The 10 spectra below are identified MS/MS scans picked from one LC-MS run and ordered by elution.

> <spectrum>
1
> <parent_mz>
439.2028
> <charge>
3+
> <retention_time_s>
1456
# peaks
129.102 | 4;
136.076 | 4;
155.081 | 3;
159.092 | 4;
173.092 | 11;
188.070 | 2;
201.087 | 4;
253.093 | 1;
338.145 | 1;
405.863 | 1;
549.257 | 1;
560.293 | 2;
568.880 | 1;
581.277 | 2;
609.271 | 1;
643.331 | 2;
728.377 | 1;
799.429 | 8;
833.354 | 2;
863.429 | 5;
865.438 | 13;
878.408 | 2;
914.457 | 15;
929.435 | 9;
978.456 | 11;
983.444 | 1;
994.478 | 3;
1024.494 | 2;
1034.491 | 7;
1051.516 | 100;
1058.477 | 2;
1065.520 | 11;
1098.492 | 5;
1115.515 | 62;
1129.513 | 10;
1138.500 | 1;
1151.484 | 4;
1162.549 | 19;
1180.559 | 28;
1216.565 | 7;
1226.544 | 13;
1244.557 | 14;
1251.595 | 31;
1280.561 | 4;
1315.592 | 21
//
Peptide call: AEHDRM[+15.9949]ARQW
Reliability: 99%
Other candidates: none
Modified residues: oxidation on M6 | Monoisotopic mass: 1314.5888 Da
Annotation: 159.092 imm W | 173.092 a2 | 201.087 b2 | 338.145 b3 | 549.257 y8-H2O^2 | 560.293 y4 | 581.277 a5 | 609.271 b5 | 643.331 y5-CH4SO | 799.429 y6-CH4SO | 863.429 y6 | 914.457 y7-CH4SO | 978.456 y7 | 983.444 b8 | 1051.516 y8-CH4SO | 1098.492 y8-NH3 | 1115.515 y8 | 1180.559 y9-CH4SO | 1226.544 y9-H2O | 1244.557 y9 | 1315.592 precursor

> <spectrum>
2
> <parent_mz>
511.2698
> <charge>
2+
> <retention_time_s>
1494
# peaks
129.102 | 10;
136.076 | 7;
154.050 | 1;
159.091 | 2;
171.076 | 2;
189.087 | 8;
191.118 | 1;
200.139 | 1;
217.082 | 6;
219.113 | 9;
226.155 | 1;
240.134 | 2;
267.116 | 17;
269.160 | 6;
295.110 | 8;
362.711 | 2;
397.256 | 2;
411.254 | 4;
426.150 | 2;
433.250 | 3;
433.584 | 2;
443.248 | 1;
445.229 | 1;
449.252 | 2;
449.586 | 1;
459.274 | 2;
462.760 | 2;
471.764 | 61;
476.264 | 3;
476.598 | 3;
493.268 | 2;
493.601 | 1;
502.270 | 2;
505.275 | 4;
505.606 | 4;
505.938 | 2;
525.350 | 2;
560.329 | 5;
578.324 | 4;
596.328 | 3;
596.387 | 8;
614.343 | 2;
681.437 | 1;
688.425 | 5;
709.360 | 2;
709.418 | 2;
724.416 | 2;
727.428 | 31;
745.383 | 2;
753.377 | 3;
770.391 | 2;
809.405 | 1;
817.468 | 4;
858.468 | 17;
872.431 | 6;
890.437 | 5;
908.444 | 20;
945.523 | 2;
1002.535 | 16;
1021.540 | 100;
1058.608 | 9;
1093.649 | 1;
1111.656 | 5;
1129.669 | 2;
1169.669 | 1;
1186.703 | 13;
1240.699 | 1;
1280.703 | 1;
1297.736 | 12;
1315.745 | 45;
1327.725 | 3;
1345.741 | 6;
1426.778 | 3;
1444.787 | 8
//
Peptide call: YMMAKKHL
Reliability: 99%
Other candidates: none
Modified residues: none | Monoisotopic mass: 1020.5249 Da
Annotation: 136.076 imm Y | 267.116 a2 | 269.160 y2 | 295.110 b2 | 397.256 y3 | 426.150 b3 | 459.274 int(MAKK) | 525.350 y4 | 596.387 y5 | 727.428 y6 | 753.377 b6 | 858.468 y7 | 872.431 b7-H2O | 890.437 b7

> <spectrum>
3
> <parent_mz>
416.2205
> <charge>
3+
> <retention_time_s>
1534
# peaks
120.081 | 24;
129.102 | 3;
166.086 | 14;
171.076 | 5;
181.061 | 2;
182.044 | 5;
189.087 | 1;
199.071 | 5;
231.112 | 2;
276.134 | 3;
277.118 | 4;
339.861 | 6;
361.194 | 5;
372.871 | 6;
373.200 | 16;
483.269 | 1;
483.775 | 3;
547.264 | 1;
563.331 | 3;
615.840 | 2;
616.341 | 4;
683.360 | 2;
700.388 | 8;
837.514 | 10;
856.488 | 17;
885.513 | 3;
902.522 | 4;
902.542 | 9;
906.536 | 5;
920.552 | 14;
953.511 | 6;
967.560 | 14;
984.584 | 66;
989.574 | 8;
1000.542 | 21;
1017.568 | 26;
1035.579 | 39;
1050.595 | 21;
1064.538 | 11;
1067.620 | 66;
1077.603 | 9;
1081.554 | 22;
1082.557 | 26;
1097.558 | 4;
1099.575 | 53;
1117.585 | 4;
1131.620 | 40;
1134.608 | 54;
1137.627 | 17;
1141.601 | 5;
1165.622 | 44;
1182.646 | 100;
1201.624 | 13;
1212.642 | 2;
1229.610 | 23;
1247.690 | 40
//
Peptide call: DM[+15.9949]KRHRIQF
Reliability: 99%
Other candidates: none
Modified residues: oxidation on M2 | Monoisotopic mass: 1245.6401 Da | Protein: DNA topoisomerase 2-alpha (TOP2A, P11388) | Species: Homo sapiens
Annotation: 120.081 imm F | 166.086 y1 | 199.071 b2-CH4SO | 276.134 y2-H2O | 277.118 y2-NH3 | 483.269 b4-CH4SO | 547.264 b4 | 563.331 y4 | 683.360 y5-NH3 | 700.388 y5 | 856.488 y6 | 953.511 b7 | 967.560 y7-NH3 | 984.584 y7 | 1017.568 b8-CH4SO | 1064.538 b8-NH3 | 1067.620 y8-CH4SO | 1131.620 y8

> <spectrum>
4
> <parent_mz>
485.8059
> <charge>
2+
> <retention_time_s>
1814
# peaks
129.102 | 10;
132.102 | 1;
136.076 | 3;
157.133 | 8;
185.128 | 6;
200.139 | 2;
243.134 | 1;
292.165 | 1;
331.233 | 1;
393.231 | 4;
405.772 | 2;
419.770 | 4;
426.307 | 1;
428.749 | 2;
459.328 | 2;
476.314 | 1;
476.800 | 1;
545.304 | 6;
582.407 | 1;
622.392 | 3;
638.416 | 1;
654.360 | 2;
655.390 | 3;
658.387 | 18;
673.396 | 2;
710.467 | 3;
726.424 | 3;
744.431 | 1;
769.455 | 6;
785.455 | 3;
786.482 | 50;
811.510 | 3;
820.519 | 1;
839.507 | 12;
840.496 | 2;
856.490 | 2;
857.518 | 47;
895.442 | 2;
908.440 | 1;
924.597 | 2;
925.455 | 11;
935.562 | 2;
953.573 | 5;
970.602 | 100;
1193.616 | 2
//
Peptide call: LAKLRQEL
Reliability: 98%
Other candidates: none
Modified residues: none | Monoisotopic mass: 969.5971 Da | Protein: Ribosome-binding protein 1 (RRBP1, Q9P2E9) | Species: Homo sapiens
Annotation: 132.102 y1 | 157.133 a2 | 185.128 b2 | 200.139 int(AK) | 243.134 y2-H2O | 426.307 b4 | 476.800 precursor-H2O^2 | 545.304 y4 | 582.407 b5 | 658.387 y5 | 710.467 b6 | 769.455 y6-NH3 | 786.482 y6 | 811.510 a7 | 839.507 b7 | 840.496 y7-NH3 | 857.518 y7 | 970.602 precursor

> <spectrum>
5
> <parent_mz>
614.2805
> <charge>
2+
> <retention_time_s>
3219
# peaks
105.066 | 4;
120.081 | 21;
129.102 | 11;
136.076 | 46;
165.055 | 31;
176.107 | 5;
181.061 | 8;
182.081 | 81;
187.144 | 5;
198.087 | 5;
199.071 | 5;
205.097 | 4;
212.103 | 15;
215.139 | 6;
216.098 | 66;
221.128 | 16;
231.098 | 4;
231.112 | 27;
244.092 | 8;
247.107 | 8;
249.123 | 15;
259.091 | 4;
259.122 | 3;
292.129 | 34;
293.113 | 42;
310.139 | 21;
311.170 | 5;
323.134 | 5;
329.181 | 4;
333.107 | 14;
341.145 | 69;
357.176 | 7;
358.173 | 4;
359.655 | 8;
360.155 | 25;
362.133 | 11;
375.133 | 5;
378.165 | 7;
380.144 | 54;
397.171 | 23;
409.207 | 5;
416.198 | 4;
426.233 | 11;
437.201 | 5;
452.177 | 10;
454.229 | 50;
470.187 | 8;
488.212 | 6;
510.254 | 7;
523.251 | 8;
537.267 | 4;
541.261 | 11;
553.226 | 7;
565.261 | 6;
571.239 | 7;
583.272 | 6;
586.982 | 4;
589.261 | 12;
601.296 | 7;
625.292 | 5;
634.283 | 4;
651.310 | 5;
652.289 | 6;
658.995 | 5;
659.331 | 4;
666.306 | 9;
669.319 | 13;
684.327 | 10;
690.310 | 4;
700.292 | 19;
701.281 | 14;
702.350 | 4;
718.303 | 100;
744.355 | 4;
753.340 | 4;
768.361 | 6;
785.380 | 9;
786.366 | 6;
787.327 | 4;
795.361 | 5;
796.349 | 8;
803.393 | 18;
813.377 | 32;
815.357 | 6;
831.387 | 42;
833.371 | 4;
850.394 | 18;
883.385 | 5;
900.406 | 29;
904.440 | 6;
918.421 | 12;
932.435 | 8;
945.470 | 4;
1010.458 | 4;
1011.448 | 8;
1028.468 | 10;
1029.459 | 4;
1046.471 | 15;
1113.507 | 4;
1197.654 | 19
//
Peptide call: FTEPNEISQY
Reliability: 99%
Other candidates: none
Modified residues: none | Monoisotopic mass: 1226.5455 Da | Protein: TIP41-like protein (TIPRL, O75663) | Species: Homo sapiens
Annotation: 120.081 imm F | 136.076 imm Y | 182.081 y1 | 198.087 int(SQ-H2O) | 212.103 int(PN) | 216.098 int(SQ) | 221.128 a2 | 231.098 int(TE) | 231.112 b2-H2O | 244.092 int(NE) | 249.123 b2 | 292.129 y2-H2O | 293.113 y2-NH3 | 310.139 y2 | 311.170 int(ISQ-H2O) | 323.134 int(EPN-H2O) | 329.181 int(ISQ) | 341.145 int(EPN) | 357.176 int(NEI) | 360.155 b3-H2O | 378.165 b3 | 380.144 y3-NH3 | 397.171 y3 | 454.229 int(PNEI) | 470.187 int(EPNE) | 510.254 y4 | 541.261 int(PNEIS) | 589.261 b5 | 669.319 int(PNEISQ) | 690.310 a6 | 700.292 b6-H2O | 701.281 b6-NH3 | 718.303 b6 | 753.340 y6 | 803.393 a7 | 813.377 b7-H2O | 831.387 b7 | 833.371 y7-NH3 | 850.394 y7 | 900.406 b8-H2O | 918.421 b8 | 1028.468 b9-H2O | 1029.459 b9-NH3 | 1046.471 b9

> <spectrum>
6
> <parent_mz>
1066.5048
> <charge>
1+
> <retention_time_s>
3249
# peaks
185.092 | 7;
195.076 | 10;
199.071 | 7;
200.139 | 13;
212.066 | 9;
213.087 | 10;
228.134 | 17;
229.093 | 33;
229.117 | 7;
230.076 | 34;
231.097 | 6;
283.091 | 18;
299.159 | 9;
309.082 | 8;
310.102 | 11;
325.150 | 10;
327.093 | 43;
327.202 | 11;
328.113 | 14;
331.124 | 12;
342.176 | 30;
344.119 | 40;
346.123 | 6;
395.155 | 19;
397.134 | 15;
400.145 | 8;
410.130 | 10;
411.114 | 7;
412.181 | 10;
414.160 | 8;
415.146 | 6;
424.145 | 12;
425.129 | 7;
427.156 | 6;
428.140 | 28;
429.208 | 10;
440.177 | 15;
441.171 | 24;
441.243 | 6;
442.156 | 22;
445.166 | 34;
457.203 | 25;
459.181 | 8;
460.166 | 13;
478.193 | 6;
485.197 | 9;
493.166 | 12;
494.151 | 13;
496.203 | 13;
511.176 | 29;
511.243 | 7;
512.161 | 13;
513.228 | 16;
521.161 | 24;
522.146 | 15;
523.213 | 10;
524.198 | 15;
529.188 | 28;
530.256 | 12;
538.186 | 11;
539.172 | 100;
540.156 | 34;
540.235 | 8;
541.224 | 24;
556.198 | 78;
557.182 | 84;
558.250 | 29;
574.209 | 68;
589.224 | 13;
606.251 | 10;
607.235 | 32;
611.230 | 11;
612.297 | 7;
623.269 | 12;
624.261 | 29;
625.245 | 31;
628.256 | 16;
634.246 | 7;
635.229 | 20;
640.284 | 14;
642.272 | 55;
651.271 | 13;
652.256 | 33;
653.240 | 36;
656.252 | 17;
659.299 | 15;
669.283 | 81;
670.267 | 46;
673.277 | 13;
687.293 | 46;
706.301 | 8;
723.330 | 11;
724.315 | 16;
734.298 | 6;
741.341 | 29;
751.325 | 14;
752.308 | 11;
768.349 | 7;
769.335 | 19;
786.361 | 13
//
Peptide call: ETDNNIVVY
Reliability: 98%
Other candidates: none
Modified residues: none | Monoisotopic mass: 1065.4979 Da | Protein: 6-pyruvoyl tetrahydrobiopterin synthase (PTS, Q03393) | Species: Homo sapiens
Annotation: 231.097 b2 | 327.202 int(NIV) | 331.124 int(TDN) | 342.176 int(NNI) | 344.119 int(DNN) | 346.123 b3 | 441.243 int(NNIV) | 442.156 b4-H2O | 445.166 int(TDNN) | 457.203 int(DNNI) | 460.166 b4 | 556.198 b5-H2O | 557.182 b5-NH3 | 574.209 b5 | 659.299 a6 | 669.283 b6-H2O | 670.267 b6-NH3 | 687.293 b6 | 768.349 b7-H2O | 769.335 b7-NH3 | 786.361 b7

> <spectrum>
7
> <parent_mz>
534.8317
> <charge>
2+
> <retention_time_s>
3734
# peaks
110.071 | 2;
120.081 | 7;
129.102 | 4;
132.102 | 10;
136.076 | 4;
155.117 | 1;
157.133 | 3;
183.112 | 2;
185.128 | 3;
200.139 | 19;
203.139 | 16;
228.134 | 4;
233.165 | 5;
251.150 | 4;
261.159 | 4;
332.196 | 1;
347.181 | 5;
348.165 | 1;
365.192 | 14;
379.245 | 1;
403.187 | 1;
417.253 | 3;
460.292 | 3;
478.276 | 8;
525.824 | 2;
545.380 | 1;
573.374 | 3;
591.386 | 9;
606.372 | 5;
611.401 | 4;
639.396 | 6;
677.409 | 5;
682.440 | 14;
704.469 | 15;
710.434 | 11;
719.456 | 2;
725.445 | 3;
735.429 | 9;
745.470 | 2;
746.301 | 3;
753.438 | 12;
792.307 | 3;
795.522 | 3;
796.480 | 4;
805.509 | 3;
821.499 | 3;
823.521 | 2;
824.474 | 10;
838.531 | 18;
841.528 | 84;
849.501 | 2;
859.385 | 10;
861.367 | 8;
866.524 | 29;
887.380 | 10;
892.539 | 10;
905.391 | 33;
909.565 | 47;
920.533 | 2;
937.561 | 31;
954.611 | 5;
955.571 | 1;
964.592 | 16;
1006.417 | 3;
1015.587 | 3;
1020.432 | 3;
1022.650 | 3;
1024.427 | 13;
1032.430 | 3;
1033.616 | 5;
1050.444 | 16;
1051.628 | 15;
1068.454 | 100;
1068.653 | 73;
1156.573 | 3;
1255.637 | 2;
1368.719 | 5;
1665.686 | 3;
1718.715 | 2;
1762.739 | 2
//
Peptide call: NLHLKFLAL
Reliability: 99%
Other candidates: none
Modified residues: none | Monoisotopic mass: 1067.6492 Da | Protein: Leucine-rich repeat-containing protein 40 (LRRC40, Q9H9A6) | Species: Homo sapiens
Annotation: 110.071 imm H | 120.081 imm F | 132.102 y1 | 185.128 y2-H2O | 200.139 a2 | 203.139 y2 | 228.134 b2 | 332.196 int(FLA) | 347.181 b3-H2O | 348.165 b3-NH3 | 365.192 b3 | 379.245 int(HLK) | 460.292 int(KFLA) | 478.276 b4 | 525.824 precursor-H2O^2 | 591.386 y5 | 606.372 b5 | 704.469 y6 | 725.445 a6 | 735.429 b6-H2O | 753.438 b6 | 838.531 a7 | 841.528 y7 | 849.501 b7-NH3 | 866.524 b7 | 909.565 a8 | 920.533 b8-NH3 | 937.561 b8 | 954.611 y8 | 1068.653 precursor

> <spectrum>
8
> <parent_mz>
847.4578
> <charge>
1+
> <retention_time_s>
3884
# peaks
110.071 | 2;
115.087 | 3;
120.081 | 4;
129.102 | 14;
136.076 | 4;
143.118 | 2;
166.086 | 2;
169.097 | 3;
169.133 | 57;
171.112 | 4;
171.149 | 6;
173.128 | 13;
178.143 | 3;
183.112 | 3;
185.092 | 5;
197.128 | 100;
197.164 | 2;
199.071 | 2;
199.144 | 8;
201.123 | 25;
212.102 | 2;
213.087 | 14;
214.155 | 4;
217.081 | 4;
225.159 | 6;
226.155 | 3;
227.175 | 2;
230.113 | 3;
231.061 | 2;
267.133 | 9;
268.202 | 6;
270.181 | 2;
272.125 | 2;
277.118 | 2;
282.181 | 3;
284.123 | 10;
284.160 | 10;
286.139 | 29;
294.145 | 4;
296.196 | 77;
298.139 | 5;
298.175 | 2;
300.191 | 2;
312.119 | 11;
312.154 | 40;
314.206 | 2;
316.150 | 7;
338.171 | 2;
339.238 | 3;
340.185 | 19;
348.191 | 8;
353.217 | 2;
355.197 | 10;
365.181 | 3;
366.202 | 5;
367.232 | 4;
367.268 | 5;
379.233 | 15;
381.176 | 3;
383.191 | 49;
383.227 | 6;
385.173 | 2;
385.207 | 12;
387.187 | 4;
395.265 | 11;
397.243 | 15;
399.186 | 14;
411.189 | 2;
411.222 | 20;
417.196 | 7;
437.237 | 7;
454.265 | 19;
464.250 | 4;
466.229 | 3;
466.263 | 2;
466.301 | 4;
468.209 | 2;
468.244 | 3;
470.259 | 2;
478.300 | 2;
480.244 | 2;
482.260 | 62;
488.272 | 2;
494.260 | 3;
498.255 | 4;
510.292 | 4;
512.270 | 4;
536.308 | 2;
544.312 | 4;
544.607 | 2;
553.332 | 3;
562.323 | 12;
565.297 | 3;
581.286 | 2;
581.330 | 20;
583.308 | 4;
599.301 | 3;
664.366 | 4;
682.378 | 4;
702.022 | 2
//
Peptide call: VADPVVTF
Reliability: 99%
Other candidates: none
Modified residues: none | Monoisotopic mass: 846.4487 Da | Protein: 116 kDa U5 small nuclear ribonucleoprotein component (EFTUD2, Q15029) | Species: Homo sapiens
Annotation: 120.081 imm F | 143.118 a2 | 166.086 y1 | 171.112 b2 | 267.133 y2 | 282.181 int(VVT-H2O) | 284.123 int(ADP) | 286.139 b3 | 296.196 int(PVV) | 300.191 int(VVT) | 312.154 int(DPV) | 348.191 y3-H2O | 355.197 a4 | 365.181 b4-H2O | 366.202 y3 | 383.191 b4 | 397.243 int(PVVT) | 411.222 int(DPVV) | 454.265 a5 | 464.250 b5-H2O | 482.260 b5 | 544.312 y5-H2O | 553.332 a6 | 562.323 y5 | 581.330 b6 | 664.366 b7-H2O | 682.378 b7

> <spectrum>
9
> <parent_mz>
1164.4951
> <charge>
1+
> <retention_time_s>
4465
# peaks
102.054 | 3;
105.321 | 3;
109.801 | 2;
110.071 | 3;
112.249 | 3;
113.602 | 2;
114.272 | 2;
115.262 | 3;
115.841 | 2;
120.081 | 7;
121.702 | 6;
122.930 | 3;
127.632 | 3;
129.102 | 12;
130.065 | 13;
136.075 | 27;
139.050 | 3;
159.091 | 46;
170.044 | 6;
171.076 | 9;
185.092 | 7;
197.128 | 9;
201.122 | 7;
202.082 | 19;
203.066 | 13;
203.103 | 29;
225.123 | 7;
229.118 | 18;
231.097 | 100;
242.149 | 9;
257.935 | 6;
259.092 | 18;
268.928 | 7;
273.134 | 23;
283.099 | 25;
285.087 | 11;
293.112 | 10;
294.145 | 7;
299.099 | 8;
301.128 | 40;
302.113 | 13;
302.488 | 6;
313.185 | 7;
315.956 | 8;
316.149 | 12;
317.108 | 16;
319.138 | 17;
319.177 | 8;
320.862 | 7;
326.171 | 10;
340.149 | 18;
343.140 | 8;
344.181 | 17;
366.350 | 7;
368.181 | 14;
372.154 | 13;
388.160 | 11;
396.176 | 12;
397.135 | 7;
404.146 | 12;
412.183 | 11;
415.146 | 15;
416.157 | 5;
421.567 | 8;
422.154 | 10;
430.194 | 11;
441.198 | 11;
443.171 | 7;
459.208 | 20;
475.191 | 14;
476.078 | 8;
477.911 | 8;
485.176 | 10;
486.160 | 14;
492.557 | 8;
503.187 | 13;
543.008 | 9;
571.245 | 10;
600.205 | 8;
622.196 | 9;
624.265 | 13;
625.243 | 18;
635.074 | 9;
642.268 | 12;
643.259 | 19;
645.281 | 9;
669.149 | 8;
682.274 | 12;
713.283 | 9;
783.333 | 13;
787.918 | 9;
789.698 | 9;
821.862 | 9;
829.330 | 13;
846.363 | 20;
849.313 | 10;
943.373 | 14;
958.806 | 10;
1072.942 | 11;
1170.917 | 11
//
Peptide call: TELDSNWNW
Reliability: 99%
Other candidates: none
Modified residues: none | Monoisotopic mass: 1163.4884 Da | Protein: ADP-ribosylation factor GTPase-activating protein 2 (ARFGAP2, Q8N6H7) | Species: Homo sapiens
Annotation: 102.054 imm E | 159.091 imm W | 203.103 a2 | 231.097 b2 | 299.099 int(DSN-H2O) | 301.128 y2-H2O | 316.149 int(LDS) | 317.108 int(DSN) | 319.138 y2 | 344.181 b3 | 388.160 int(SNW) | 430.194 int(LDSN) | 441.198 b4-H2O | 459.208 b4 | 503.187 int(DSNW) | 642.268 b6-H2O | 643.259 b6-NH3 | 829.330 b7-NH3 | 846.363 b7 | 943.373 b8-NH3

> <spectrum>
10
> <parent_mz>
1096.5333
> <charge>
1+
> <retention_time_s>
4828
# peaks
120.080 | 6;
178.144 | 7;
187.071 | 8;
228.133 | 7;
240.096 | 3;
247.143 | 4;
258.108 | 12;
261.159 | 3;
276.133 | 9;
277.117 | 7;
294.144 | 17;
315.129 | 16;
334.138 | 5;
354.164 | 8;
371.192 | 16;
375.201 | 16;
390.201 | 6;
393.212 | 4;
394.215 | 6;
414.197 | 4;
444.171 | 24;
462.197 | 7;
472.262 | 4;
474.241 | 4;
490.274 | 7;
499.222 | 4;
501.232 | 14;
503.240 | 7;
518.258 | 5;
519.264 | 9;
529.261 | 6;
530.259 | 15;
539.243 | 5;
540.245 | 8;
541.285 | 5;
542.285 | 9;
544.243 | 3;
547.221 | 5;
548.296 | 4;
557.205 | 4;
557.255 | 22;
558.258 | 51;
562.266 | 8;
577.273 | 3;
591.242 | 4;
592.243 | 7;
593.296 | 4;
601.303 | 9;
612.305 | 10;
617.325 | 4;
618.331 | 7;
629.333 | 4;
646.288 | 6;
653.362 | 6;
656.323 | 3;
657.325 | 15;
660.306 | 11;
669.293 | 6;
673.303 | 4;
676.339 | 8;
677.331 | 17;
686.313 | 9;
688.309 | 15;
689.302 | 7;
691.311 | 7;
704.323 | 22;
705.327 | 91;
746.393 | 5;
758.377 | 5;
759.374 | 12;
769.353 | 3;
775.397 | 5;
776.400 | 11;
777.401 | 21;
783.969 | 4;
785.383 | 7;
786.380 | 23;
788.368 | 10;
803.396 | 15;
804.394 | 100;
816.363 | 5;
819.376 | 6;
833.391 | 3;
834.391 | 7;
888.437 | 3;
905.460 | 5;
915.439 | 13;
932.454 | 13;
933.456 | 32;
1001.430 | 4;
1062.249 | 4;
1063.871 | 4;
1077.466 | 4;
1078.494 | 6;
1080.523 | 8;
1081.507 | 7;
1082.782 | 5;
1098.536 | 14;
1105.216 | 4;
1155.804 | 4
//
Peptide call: GEQELFVQF
Reliability: 99%
Other candidates: none
Modified residues: none | Monoisotopic mass: 1095.5237 Da | Protein: Conserved oligomeric Golgi complex subunit 8 (COG8, Q96MW5) | Species: Homo sapiens
Annotation: 120.080 imm F | 187.071 b2 | 276.133 y2-H2O | 294.144 y2 | 315.129 b3 | 375.201 y3-H2O | 393.212 y3 | 444.171 b4 | 529.261 a5 | 539.243 b5-H2O | 557.255 b5 | 653.362 y5 | 686.313 b6-H2O | 704.323 b6 | 775.397 a7 | 785.383 b7-H2O | 803.396 b7

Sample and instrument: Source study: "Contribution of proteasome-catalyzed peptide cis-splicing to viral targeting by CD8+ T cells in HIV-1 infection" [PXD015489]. Sampled organism(s): Homo sapiens. Cells lysed, HLA-I complexes immunoprecipitated with W6/32, peptides acid-eluted, RP-HPLC fractionated (odd/even pools without beta2-microglobulin), label-free LC-MS/MS on Orbitrap Fusion Lumos with de novo sequencing. Sample details: strain: C8166; material: T cell line cells; treatment: uninfected; extract: HLA class I-bound peptides (W6/32 immunoprecipitation). No enzymatic digestion preceded the measurement of these peptides. Measurements were performed with Orbitrap Fusion Lumos as the instrument.